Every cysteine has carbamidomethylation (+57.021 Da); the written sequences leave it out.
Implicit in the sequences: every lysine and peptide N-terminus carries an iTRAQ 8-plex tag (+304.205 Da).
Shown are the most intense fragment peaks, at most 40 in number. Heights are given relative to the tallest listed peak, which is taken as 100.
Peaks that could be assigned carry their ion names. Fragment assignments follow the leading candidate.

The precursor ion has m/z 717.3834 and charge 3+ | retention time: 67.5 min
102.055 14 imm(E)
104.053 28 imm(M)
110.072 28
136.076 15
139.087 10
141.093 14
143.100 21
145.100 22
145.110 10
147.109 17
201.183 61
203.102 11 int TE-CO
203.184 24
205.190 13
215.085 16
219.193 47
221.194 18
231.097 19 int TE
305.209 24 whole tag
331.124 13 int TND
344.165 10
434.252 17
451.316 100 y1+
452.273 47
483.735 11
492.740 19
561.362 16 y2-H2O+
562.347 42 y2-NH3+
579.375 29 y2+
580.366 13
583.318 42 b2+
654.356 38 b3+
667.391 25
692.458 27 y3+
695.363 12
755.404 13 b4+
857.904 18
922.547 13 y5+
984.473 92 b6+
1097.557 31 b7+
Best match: FMATNDLMTELQK (confidence 0.99)
Formula: C80[13C]14H156N22[15N]2O28S2
Theoretical neutral mass: 2149.1373 Da
Explained intensity: 53%
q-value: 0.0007
Taxon: Homo sapiens
Neutral mass: 2149.128 Da
Residues whose order the peaks leave open: F1-M2, N5-D6, T9-E10

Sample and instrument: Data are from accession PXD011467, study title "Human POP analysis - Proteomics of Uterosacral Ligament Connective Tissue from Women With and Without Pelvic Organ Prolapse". The material is from Homo sapiens. The sample: material: uterosacral ligament connective tissue. Proteolysis was carried out with trypsin. Spectra were acquired on Q Exactive.